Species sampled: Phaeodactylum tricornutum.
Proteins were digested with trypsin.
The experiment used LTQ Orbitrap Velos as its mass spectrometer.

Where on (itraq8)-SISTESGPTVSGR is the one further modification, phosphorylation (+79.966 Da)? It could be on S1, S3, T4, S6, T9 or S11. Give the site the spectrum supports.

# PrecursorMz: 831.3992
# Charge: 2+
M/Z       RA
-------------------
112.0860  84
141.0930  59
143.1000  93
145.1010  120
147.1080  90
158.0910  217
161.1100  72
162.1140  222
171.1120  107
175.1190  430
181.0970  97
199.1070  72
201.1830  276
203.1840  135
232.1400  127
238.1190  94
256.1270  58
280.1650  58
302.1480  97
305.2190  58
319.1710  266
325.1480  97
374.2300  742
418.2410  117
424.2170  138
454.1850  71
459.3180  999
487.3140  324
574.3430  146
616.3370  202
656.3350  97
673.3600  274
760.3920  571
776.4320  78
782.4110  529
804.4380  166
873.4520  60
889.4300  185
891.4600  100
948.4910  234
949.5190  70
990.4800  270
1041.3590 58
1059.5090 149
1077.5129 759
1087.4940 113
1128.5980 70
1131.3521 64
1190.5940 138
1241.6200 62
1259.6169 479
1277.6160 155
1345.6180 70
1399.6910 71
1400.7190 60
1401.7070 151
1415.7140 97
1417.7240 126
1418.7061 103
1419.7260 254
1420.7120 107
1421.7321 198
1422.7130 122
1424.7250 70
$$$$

Site: S1. Peptide: (itraq8)-S(ph)ISTESGPTVSGR. ion(s): y11 at 1077.5129 and y12 at 1190.5940 | fits: S1 | does not fit: S3. Judged by y10 at 990.4800, y11 at 1077.5129 and y12 at 1190.5940, the fit is to S1 and not to T4. The assignment to S1 agrees with y8 at 760.3920, y10 at 990.4800 and y11 at 1077.5129, while the assignment to S6 does not.

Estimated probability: 0.99
What each peak is: 112.0860 [imm. R-NH3]; 158.0910 [y1-NH3]; 171.1120 [internal-PT-CO]; 175.1190 [y1]; 181.0970 [internal-PT-H2O]; 199.1070 [internal-PT]; 232.1400 [y2]; 238.1190 [internal-GPT-H2O]; 256.1270 [internal-GPT]; 302.1480 [y3-NH3]; 319.1710 [y3]; 418.2410 [y4]; 487.3140 [b2-H3PO4]; 574.3430 [b3-H3PO4]; 616.3370 [y6]; 656.3350 [y7-NH3]; 673.3600 [y7]; 760.3920 [y8]; 782.4110 [prec-H3PO4^2]; 804.4380 [b5-H3PO4]; 889.4300 [y9]; 891.4600 [b6-H3PO4]; 948.4910 [b7-H3PO4]; 990.4800 [y10]; 1059.5090 [y11-H2O]; 1077.5129 [y11]; 1190.5940 [y12]